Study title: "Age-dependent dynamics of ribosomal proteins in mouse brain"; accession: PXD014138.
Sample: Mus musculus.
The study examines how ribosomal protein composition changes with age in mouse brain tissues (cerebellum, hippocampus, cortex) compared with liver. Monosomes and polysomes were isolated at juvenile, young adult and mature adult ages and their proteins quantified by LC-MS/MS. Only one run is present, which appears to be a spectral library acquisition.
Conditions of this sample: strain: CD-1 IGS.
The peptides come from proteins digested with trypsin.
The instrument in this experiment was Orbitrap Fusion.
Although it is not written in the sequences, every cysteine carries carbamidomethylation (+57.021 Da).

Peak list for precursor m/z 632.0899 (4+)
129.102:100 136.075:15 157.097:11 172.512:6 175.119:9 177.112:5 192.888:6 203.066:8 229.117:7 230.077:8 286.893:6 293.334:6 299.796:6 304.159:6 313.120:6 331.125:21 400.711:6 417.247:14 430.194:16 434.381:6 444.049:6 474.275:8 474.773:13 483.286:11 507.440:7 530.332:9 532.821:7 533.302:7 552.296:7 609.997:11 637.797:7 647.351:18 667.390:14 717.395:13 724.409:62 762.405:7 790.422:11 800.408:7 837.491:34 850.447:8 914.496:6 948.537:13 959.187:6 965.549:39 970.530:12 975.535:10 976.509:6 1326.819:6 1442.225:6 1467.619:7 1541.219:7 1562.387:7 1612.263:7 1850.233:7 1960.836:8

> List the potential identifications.
1. GVSDQVLKEYLDNVQLGHILER (near certain)

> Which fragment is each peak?
129.102 a2 | 136.075 immonium Y | 157.097 b2 | 175.119 y1 | 203.066 SD internal | 229.117 LD internal | 230.077 DN internal | 304.159 y2 | 331.125 SDQ internal | 417.247 y3 | 430.194 VSDQ internal | 474.275 y8-H2O²⁺ | 474.773 y8-NH3²⁺ | 483.286 y8²⁺ | 530.332 y4 | 532.821 y9²⁺ | 647.351 y11²⁺ | 667.390 y5 | 724.409 y6 | 790.422 y20³⁺ | 837.491 y7 | 948.537 y8-NH3 | 965.549 y8 | 970.530 y16²⁺